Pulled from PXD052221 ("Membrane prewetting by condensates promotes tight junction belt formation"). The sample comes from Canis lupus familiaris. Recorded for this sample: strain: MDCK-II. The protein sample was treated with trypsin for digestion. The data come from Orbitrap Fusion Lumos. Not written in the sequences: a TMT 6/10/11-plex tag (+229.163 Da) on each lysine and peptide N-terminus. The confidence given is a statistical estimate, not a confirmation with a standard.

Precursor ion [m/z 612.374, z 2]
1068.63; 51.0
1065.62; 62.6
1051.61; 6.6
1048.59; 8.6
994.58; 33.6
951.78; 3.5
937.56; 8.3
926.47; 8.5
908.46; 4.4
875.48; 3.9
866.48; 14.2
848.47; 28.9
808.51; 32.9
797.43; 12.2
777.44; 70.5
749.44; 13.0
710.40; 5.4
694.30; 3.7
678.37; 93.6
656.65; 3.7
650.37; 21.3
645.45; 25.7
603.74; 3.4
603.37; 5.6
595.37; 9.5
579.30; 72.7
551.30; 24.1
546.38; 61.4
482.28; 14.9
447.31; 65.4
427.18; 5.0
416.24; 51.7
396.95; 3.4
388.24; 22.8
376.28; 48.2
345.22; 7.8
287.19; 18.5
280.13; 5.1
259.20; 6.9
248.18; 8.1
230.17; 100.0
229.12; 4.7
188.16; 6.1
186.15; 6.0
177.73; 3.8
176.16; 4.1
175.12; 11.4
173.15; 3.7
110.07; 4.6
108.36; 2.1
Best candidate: GEYVVAK (confidence 99%)
Molecular formula: C51[13C]8H96N10[15N]2O15; Calculated mass: 1222.7327 Da; Share of listed intensity explained: 70%; From protein: NADH dehydrogenase [ubiquinone] iron-sulfur protein 7, mitochondrial (NDUFS7, A0A8P0TF50); Location: 261-267; Residues the ladder does not order: none
Peak identities:
1068.63; 51.0 "unknown"
1065.62; 62.6 "unknown"
1051.61; 6.6 "unknown"
1048.59; 8.6 "unknown"
994.58; 33.6 "unknown"
951.78; 3.5 "unknown"
937.56; 8.3 "y(6)+"
926.47; 8.5 "unknown"
908.46; 4.4 "unknown"
875.48; 3.9 "unknown"
866.48; 14.2 "unknown"
848.47; 28.9 "b(6)+"
808.51; 32.9 "y(5)+"
797.43; 12.2 "unknown"
777.44; 70.5 "b(5)+"
749.44; 13.0 "a(5)+"
710.40; 5.4 "unknown"
694.30; 3.7 "unknown"
678.37; 93.6 "b(4)+"
656.65; 3.7 "unknown"
650.37; 21.3 "a(4)+"
645.45; 25.7 "y(4)+"
603.74; 3.4 "unknown"
603.37; 5.6 "parent-H2O++"
595.37; 9.5 "unknown"
579.30; 72.7 "b(3)+"
551.30; 24.1 "a(3)+"
546.38; 61.4 "y(3)+"
482.28; 14.9 "unknown"
447.31; 65.4 "y(2)+"
427.18; 5.0 "unknown"
416.24; 51.7 "b(2)+"
396.95; 3.4 "unknown"
388.24; 22.8 "a(2)+"
376.28; 48.2 "y(1)+"
345.22; 7.8 "unknown"
287.19; 18.5 "b(1)+"
280.13; 5.1 "unknown"
259.20; 6.9 "a(1)+"
248.18; 8.1 "unknown"
230.17; 100.0 "tag ion"
229.12; 4.7 "unknown"
188.16; 6.1 "unknown"
186.15; 6.0 "unknown"
177.73; 3.8 "unknown"
176.16; 4.1 "unknown"
175.12; 11.4 "unknown"
173.15; 3.7 "unknown"
110.07; 4.6 "unknown"
108.36; 2.1 "unknown"